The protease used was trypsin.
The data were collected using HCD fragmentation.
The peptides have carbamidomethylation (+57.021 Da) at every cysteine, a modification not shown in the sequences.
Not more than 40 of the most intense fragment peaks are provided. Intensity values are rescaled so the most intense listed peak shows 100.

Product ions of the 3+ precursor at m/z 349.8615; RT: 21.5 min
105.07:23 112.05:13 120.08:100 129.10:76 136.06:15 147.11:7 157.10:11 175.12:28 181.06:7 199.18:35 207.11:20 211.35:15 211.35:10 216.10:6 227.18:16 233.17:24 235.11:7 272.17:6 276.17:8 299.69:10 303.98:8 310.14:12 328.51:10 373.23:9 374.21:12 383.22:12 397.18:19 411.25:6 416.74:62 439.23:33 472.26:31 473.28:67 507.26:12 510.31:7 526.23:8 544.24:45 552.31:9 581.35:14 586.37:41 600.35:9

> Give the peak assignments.
| m/z | ion |
|---|---|
| 120.08 | immonium F |
| 175.12 | y1 |
| 216.10 | b2 |
| 272.17 | y2 |
| 299.69 | y5++ |
| 373.23 | y6++ |
| 411.25 | y3-NH3 |
| 416.74 | y7++ |
| 472.26 | y8-NH3++ |
| 510.31 | y4-NH3 |
| 581.35 | y5-NH3 |

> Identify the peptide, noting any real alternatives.
- SQSFAVRPR (prob. 99%)

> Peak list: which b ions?
b2.

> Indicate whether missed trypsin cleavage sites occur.
Zero.